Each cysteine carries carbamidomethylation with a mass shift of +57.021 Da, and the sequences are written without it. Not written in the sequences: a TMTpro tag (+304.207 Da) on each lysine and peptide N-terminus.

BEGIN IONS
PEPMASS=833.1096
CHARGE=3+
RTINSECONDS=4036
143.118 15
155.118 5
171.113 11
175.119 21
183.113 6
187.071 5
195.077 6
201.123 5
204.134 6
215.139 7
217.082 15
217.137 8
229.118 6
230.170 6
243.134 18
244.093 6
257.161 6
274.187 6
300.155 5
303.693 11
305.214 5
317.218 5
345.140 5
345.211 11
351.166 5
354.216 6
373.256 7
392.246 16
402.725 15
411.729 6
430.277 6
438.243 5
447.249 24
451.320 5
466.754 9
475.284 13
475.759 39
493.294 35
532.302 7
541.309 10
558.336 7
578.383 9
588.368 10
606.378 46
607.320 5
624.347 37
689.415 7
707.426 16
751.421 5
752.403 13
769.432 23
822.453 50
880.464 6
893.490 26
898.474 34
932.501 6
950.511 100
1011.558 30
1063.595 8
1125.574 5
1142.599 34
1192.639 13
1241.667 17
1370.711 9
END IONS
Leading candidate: STITDAGLEVM[+15.9949]LEQMQGVVR (confidence 0.55) / STITDAGLEVMLEQM[+15.9949]QGVVR (confidence 0.35)
The doubt is over which residue is modified.
Source protein: F-box/LRR-repeat protein 16 (Fbxl16, Q5MJ12)
Residues: 203-222
Taxon: Rattus norvegicus
Peaks accounted for (first sequence): 143.118 is internal GL-CO | 171.113 is internal GL | 175.119 is y1 | 187.071 is internal DA | 201.123 is internal EV-CO | 215.139 is internal TI | 217.082 is internal TD | 229.118 is internal EV | 243.134 is internal LE | 244.093 is internal DAG | 257.161 is y2-NH3 | 274.187 is y2 | 300.155 is internal GLE | 305.214 is intact tag | 345.140 is internal TDAG | 373.256 is y3 | 392.246 is b1 | 430.277 is y4 | 475.284 is b2-H2O | 493.294 is b2 | 541.309 is y5-NH3 | 558.336 is y5 | 578.383 is a3 | 588.368 is b3-H2O | 606.378 is b3 | 689.415 is b4-H2O | 707.426 is b4 | 822.453 is b5 | 893.490 is b6 | 932.501 is b7-H2O | 950.511 is b7 | 1063.595 is b8 | 1142.599 is y10-CH4SO | 1192.639 is b9 | 1241.667 is y11-CH4SO | 1370.711 is y12-CH4SO

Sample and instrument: Sample species: Rattus norvegicus. Conditions of this sample: material: whole brain. The proteins underwent trypsin digestion. The measurements used Orbitrap Fusion as the mass spectrometer and HCD for fragmentation.